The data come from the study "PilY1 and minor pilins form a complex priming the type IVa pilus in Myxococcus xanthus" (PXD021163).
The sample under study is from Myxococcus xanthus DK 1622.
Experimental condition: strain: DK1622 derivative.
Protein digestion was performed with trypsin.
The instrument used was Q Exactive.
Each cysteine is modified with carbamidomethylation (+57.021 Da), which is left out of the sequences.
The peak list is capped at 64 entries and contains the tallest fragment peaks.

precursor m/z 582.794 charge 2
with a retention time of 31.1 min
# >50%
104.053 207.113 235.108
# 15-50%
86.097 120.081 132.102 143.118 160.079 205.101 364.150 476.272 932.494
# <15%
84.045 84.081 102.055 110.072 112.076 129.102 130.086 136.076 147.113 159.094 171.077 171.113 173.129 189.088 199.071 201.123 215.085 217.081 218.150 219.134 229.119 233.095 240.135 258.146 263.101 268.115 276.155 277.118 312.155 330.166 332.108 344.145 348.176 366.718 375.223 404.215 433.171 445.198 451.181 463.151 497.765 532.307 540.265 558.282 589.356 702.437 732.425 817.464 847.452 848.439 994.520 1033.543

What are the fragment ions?
  147.113 y1
  276.155 y2
  375.223 y3
  476.272 y4
  589.356 y5
  702.437 y6
  817.464 y7
  932.494 y8
  1033.543 y9
  233.095 b2
  463.151 b4
  129.102 y1-H2O
  130.086 y1-NH3
  258.146 y2-H2O
  215.085 b2-H2O
  205.101 a2
  312.155 internal-TVE-H2O
  330.166 internal-TVE
  332.108 internal-TDD
  344.145 internal-DDL
  84.045 imm(E-H2O)
  84.081 imm(K-NH3)
  86.097 imm(L/I)
  102.055 imm(E)
  104.053 imm(M)

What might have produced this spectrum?
MTDDLITVEK
Probability: 0.99
Likely interfering peptide: GIFDSIKGEAK (2+), giving b2 171.113, y2 218.150, y4 404.215, y5 532.307, y7 732.425, y8 847.452, y9 994.520